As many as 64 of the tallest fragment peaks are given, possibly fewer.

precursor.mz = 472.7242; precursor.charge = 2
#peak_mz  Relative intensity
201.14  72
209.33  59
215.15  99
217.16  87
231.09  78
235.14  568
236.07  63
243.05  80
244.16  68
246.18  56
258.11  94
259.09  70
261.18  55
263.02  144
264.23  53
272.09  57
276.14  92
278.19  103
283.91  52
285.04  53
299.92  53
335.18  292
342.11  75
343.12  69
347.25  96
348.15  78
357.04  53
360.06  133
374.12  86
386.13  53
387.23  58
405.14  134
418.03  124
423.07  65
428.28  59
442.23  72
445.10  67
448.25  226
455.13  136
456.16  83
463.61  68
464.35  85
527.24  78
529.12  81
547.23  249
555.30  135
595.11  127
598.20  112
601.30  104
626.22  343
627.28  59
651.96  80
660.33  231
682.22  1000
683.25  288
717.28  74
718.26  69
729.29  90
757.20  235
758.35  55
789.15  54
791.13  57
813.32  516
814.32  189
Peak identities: y6 682.22, a2 235.14, y7 813.32, y3 335.18, y6 isotope 683.25, y4 448.25, y7 isotope 814.32, b2 263.02, y5 595.11, y2 278.19
What it could be:
  MMSFIGMK (confidence 0.99)
PTMs: none; Matched intensity: 41%; Bonds covered: 6 of 7; From protein: Purine nucleoside phosphorylase YlmD (ylmD, O31726); Location: 269-276; Organism: Bacillus subtilis; Precursor neutral mass: 943.434 Da

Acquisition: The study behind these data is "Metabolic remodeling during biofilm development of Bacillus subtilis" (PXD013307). The sample is from Bacillus subtilis subsp. subtilis NCIB 3610 = ATCC 6051 = DSM 10. Sample details: strain: NCIB 3610; material: pellicle biofilm cells; time: 32 h. Digestion protease: trypsin. Tandem mass spectra were obtained by HCD. Fragment m/z values are accurate only to about 0.5.